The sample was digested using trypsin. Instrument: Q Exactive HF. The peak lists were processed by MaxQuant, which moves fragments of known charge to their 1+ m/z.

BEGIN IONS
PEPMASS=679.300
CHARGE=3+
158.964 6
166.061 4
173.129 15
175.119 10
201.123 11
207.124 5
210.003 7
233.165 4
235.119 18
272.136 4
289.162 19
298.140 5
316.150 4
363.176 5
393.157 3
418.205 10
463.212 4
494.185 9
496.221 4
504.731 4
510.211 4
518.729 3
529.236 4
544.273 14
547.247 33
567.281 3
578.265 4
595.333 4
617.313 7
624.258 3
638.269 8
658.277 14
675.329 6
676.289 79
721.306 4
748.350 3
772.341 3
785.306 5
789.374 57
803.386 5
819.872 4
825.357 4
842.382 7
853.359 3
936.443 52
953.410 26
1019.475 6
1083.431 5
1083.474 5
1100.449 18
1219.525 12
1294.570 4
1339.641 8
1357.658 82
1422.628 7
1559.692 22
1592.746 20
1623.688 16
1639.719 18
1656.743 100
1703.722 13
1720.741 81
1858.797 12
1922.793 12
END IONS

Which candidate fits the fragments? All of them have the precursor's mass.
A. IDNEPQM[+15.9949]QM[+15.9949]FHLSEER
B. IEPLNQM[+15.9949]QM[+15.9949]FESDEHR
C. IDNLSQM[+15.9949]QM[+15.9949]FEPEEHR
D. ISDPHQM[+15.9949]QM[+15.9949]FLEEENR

Answer: D, ISDPHQM[+15.9949]QM[+15.9949]FLEEENR. A count of matched b and y ions gives 2 for A, 2 for B, 2 for C and 17 for D.

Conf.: firm
Labelled peaks: a2 = 173.13 | y1 = 175.12 | b2 = 201.12 | int. PH-CO = 207.12 | int. PH = 235.12 | y2-NH3 = 272.14 | y2 = 289.16 | b3-H2O = 298.14 | b3 = 316.15 | int. PHQ = 363.18 | y3 = 418.21 | int. PHQM[+15.9949] = 510.21 | y4-H2O = 529.24 | y4 = 547.25 | b10++ = 624.26 | int. PHQM[+15.9949]Q = 638.27 | y5-H2O = 658.28 | y5 = 676.29 | y6-NH3 = 772.34 | int. PHQM[+15.9949]QM[+15.9949] = 785.31 | y6 = 789.37 | b7 = 825.36 | y7 = 936.44 | b8 = 953.41 | y8-CH4SO = 1019.48 | b9-NH3 = 1083.43 | y8 = 1083.47 | b9 = 1100.45 | y10-CH4SO = 1294.57 | y11-CH4SO = 1422.63 | y12-CH4SO = 1559.69 | y12 = 1623.69 | y13-CH4SO = 1656.74 | y13-NH3 = 1703.72 | y13 = 1720.74 | y15-CH4SO = 1858.80 | y15 = 1922.79